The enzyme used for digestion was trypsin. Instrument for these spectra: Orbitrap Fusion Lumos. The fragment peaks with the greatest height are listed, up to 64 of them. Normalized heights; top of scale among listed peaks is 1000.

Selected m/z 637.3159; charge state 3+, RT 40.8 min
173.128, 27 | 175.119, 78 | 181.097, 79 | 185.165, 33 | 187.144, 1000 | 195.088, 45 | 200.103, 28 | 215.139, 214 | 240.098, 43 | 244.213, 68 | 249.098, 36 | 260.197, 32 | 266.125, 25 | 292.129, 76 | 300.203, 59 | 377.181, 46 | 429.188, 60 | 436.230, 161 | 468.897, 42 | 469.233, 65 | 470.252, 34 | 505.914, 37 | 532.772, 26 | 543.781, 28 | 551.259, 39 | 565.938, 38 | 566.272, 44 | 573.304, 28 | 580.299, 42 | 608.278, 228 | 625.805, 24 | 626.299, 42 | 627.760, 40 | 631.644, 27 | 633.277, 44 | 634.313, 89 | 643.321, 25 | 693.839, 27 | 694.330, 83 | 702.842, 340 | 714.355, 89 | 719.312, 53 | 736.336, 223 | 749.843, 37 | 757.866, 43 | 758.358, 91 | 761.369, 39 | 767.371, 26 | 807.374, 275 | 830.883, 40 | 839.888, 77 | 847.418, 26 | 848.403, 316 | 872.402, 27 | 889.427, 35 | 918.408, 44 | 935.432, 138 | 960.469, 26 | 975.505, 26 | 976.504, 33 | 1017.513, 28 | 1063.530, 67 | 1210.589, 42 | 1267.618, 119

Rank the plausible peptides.
TIYQHGFKQAQGDFNR
Chance of being right: 99%

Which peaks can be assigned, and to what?
ion	m/z
y1	175.12
y3	436.23
y4	551.26
y5	608.28
y6	736.34
y7	807.37
y8	935.43
y9	1063.53
y10	1210.59
y11	1267.62
y11^2+	634.31
y12^2+	702.84
y14^2+	848.40
y14^3+	565.94
b2	215.14
b5	643.32
b7	847.42
b8	975.51
y6-NH3	719.31
y8-NH3	918.41
y11-NH3^2+	625.81
y12-H2O^2+	693.84
y12-NH3^2+	694.33
y13-H2O^2+	757.87
y13-NH3^2+	758.36
y14-NH3^2+	839.89
b5-NH3	626.30
a2	187.14
precursor-NH3^3+	631.64
int. HG	195.09
int. QA	200.10
int. QH	266.13
int. YQ	292.13
int. YQH	429.19
int. HGFK	470.25
y14^3+ M+1	566.27